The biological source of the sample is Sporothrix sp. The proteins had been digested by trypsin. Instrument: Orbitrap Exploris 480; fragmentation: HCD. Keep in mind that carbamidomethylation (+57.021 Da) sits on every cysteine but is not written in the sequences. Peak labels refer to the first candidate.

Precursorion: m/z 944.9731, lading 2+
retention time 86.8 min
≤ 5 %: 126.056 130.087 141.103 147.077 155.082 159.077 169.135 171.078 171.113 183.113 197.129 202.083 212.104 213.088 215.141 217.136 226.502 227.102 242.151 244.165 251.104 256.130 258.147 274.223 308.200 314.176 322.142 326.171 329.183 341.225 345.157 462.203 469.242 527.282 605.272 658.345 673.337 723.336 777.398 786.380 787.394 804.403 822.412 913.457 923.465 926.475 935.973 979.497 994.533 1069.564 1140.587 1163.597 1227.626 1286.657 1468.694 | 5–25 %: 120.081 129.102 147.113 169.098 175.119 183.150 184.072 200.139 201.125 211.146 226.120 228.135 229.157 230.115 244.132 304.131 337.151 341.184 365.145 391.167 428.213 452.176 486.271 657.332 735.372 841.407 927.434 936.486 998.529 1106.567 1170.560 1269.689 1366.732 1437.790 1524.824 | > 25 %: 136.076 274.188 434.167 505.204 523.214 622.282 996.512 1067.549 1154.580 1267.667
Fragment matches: 175.119 (y1), 274.188 (y2), 486.271 (y4), 657.332 (y6), 786.380 (y7), 996.512 (y9), 1067.549 (y10), 1154.580 (y11), 1267.667 (y12), 1366.732 (y13), 1437.790 (y14), 202.083 (b2), 365.145 (b3), 452.176 (b4), 523.214 (b5), 622.282 (b6), 735.372 (b7), 822.412 (b8), 469.242 (y4-NH3), 979.497 (y9-NH3), 184.072 (b2-H2O), 434.167 (b4-H2O), 505.204 (b5-H2O), 337.151 (a3), 935.973 (precursor-H2O++), 141.103 (AP-CO internal), 159.077 (SA internal), 169.098 (AP internal), 171.113 (AV internal), 183.113 (LS-H2O internal), 183.150 (PL-CO internal), 201.125 (LS internal), 211.146 (PL internal), 212.104 (NP internal), 213.088 (PD internal), 251.104 (YS internal), 256.130 (SAP internal), 258.147 (SAV internal), 304.131 (AYS-H2O internal), 322.142 (AYS internal), 136.076 (immonium Y)
Candidate: [Carbamyl]-SAYSAVLSAPLEGNPDVR
Assignment confidence: 90%
Elemental formula: C81H129N23O29
Mass error: -0.5 ppm
Matched intensity: 70%
Bond coverage: 13 of 17
Protein: Bacterial surface antigen (D15) domain-containing protein (SEUCBS140593_007359, A0ABP0CDT8)
Position in protein: 184-201
Measured neutral mass: 1887.932 Da